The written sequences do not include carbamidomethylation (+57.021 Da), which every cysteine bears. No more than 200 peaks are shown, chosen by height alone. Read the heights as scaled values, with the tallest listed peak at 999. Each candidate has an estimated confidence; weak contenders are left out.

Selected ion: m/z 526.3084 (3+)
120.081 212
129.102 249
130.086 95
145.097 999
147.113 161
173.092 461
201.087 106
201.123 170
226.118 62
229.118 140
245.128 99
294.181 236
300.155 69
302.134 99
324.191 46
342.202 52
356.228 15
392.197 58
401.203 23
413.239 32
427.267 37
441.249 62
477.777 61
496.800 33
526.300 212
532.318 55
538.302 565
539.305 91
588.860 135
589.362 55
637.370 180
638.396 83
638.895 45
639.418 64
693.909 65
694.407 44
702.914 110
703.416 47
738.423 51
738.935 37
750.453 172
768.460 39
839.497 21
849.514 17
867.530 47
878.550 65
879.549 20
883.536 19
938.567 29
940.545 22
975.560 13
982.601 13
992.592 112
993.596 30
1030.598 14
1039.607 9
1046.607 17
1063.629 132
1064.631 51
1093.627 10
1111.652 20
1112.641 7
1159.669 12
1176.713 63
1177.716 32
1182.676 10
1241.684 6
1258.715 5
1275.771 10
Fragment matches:
m/z 120.081: imm(F)
m/z 129.102: y1-H2O
m/z 130.086: y1-NH3
m/z 145.097: a2
m/z 147.113: y1
m/z 173.092: b2
m/z 201.087: int. AE
m/z 201.123: int. EV-CO
m/z 229.118: int. EV
m/z 245.128: int. PF
m/z 294.181: y2
m/z 300.155: int. AEV
m/z 302.134: b3
m/z 324.191: int. EVL-H2O
m/z 342.202: int. EVL
m/z 356.228: int. NKI
m/z 392.197: int. PFF
m/z 401.203: b4
m/z 413.239: int. AEVL
m/z 427.267: int. LANK
m/z 441.249: y3
m/z 496.800: y8++
m/z 532.318: y9++
m/z 538.302: y4
m/z 539.305: y4 iso1
m/z 588.860: y10++
m/z 589.362: y10++ iso1
m/z 637.370: y5
m/z 638.396: y11++
m/z 638.895: y11++ iso1
m/z 693.909: y12-H2O++
m/z 694.407: y12-H2O++ iso1
m/z 702.914: y12++
m/z 703.416: y12++ iso1
m/z 750.453: y6
m/z 878.550: y7
m/z 879.549: y7 iso1
m/z 940.545: b9
m/z 975.560: y8-NH3
m/z 992.592: y8
m/z 993.596: y8 iso1
m/z 1039.607: b10
m/z 1046.607: y9-NH3
m/z 1063.629: y9
m/z 1064.631: y9 iso1
m/z 1176.713: y10
m/z 1177.716: y10 iso1
m/z 1275.771: y11
Call: TAEVLANKIVPFFK (secure, 99%)
Mods: none
Calculated monoisotopic mass: 1575.9025 Da
Precursor mass error: +0.6 ppm
Matched intensity: 88%
Protein: Cytoplasmic dynein 1 heavy chain 1 (DYNC1H1, Q14204)
Location: 2061-2074
Protein's organism: Homo sapiens
Measured neutral mass: 1575.903 Da

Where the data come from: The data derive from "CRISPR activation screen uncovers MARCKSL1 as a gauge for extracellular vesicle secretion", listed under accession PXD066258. Origin (species): Homo sapiens. Digestion was done with trypsin. Dissociation method: HCD.